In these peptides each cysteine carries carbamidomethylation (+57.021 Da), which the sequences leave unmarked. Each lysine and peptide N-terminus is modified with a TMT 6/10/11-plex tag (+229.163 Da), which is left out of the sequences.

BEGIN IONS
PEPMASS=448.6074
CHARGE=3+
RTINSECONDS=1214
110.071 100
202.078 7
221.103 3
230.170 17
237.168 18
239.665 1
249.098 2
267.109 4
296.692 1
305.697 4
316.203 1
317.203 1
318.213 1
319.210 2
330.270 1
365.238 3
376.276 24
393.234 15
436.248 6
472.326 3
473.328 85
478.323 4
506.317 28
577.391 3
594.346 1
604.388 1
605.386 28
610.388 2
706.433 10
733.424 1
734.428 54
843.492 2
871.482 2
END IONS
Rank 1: YIVEHPK (confidence 99%)
Molecular formula: C58[13C]8H104N12[15N]2O15
Bond coverage: 6 of 6
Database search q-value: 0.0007
Protein match: Gfo/Idh/MocA family oxidoreductase (EU348_10150, A0A411DME3)
Matched peaks:
376.276 y_1
473.328 y_2
237.168 y_2++
610.388 y_3
305.697 y_3++
393.234 b_1
506.317 b_2
605.386 b_3
734.428 b_4
871.482 b_5
436.248 b_5++
365.238 a_1
478.323 a_2
577.391 a_3
706.433 a_4
843.492 a_5
249.098 internal EH-H2O
267.109 internal EH
110.071 imm(H)
230.170 whole tag

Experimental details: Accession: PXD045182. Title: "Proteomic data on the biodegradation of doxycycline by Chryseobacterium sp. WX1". Taxon: Chryseobacterium sp. P567. Sample conditions: strain: WX1; material: cells; time: 24 h; medium: doxycycline degradation medium. Protease used: trypsin. Setup: Orbitrap Exploris 480, HCD.